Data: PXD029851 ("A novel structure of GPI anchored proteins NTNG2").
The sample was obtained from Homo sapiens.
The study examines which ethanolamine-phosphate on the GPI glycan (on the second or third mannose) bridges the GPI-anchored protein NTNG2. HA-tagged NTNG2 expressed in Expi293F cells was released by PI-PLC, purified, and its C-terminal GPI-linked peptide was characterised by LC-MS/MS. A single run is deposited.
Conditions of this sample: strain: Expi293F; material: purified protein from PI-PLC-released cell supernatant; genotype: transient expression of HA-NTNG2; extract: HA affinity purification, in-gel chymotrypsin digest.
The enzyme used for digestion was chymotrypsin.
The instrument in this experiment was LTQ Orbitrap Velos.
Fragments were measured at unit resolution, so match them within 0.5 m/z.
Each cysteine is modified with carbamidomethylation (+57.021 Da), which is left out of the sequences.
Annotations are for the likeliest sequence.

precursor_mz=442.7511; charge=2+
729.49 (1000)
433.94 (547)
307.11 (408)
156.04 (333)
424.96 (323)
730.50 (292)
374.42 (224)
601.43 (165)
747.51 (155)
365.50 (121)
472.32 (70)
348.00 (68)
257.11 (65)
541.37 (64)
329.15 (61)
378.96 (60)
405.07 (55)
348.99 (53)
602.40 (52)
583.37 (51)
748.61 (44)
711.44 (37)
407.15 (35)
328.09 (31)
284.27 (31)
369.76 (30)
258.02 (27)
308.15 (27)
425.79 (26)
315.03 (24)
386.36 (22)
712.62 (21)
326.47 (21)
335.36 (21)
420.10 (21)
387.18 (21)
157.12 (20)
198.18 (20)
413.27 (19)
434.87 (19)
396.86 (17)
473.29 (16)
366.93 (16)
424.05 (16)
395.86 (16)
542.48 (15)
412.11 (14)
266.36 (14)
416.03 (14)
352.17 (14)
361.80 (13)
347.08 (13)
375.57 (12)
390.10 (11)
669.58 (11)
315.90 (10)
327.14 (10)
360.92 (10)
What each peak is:
y1 +H 156.04
y2 +K 284.27
y4 +KE 541.37
y5²⁺ +K 335.36
b5 472.32
b6 +E 601.43
b7 +K 729.49
b7²⁺ 365.50
b3-H2O 198.18
b6-H2O 583.37
b7-H2O 711.44
precursor-H2O²⁺ 433.94
b5 13C 473.29
y4 13C 542.48
b6 13C 602.40
b7-H2O 13C 712.62
b7 13C 730.50
Interpretation: AGSKKEKH - confident, 99%
PTMs: none
Molecular formula: C37H65N13O12
Monoisotopic mass: 883.4876 Da
Mass error: +0.1 ppm
Share of listed intensity explained: 58%
Observed mass: 883.488 Da
Stretches of unproven order: A1-S3